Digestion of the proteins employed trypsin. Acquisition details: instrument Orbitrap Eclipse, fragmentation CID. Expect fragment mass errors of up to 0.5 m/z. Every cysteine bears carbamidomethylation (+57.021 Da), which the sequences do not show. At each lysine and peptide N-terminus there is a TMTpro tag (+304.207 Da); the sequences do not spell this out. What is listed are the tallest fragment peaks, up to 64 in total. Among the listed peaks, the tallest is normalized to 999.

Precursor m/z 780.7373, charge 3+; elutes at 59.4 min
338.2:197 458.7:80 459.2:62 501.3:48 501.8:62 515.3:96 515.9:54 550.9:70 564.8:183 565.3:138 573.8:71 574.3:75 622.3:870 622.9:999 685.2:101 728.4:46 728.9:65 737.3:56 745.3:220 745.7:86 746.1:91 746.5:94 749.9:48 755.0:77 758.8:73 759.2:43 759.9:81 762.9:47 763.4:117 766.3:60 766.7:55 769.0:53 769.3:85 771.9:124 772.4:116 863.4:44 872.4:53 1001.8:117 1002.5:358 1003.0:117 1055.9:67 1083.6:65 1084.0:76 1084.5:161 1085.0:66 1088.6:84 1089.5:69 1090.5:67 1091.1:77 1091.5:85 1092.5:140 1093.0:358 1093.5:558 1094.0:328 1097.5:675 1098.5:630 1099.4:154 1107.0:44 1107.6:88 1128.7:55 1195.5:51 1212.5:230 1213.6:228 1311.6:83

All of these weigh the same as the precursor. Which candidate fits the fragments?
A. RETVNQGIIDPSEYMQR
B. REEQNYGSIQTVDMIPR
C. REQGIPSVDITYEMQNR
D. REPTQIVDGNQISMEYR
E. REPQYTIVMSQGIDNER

D
Matched b and y fragment ions: 3 for A, 3 for B, 1 for C, 14 for D and 4 for E.

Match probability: 0.99
Marked peaks: y2 (338.2); b5++ (458.7); b6++ (515.3); b7++ (564.8); b8++ (622.3); y5 (685.2); b11-H2O++ (762.9); b11++ (771.9); b15++ (1002.5); b16++ (1083.6); y9 (1097.5); b7 (1128.7); y10-NH3 (1195.5); y10 (1212.5); y11 (1311.6)